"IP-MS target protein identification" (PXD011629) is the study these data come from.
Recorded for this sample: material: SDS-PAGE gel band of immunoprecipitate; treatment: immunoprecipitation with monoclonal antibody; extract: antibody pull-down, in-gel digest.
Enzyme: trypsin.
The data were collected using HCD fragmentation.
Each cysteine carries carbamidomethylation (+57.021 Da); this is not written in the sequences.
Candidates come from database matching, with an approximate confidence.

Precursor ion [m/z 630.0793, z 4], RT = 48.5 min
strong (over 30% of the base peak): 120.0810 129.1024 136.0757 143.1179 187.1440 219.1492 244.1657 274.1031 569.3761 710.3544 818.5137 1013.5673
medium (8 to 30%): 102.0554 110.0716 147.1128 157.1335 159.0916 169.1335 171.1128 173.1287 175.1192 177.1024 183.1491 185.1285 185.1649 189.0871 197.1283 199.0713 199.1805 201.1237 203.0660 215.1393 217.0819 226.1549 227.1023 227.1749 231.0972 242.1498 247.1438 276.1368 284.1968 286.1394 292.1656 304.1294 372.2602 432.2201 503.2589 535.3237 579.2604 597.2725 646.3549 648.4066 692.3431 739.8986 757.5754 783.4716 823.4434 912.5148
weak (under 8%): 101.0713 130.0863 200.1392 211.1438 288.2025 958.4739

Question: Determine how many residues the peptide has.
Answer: 22 residues in total.

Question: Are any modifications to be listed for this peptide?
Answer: Yep: oxidation on M1 and oxidation on M14.

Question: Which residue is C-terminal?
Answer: K = lysine.

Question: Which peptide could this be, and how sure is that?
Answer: M(ox)KGYTLLSEGIDEM(ox)VGIIYKPK, probability 0.99

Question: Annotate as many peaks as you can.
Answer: 147.11 [y1] | 244.17 [y2] | 372.26 [y3] | 535.32 [y4] | 648.41 [y5] | 818.51 [y7] | 739.90 [y13^2] | 276.14 [b2] | 597.27 [b5] | 710.35 [b6] | 823.44 [b7] | 129.10 [y1-H2O] | 130.09 [y1-NH3] | 226.15 [y2-H2O] | 579.26 [b5-H2O] | 646.35 [b6-CH4SO] | 692.34 [b6-H2O] | 274.10 [int(SEG)] | 284.20 [int(GII)] | 286.14 [int(GID)] | 102.06 [imm. E] | 136.08 [imm. Y]

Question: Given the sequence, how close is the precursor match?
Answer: Calculated m/z: 630.0799; error: -1.0 ppm.

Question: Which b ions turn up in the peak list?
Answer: b2, b5, b6 and b7.

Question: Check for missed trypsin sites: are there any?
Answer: 1 skipped, after K2.

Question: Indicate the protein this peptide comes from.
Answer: U5 small nuclear ribonucleoprotein 200 kDa helicase (SNRNP200, O75643, Homo sapiens), residues 84 to 105.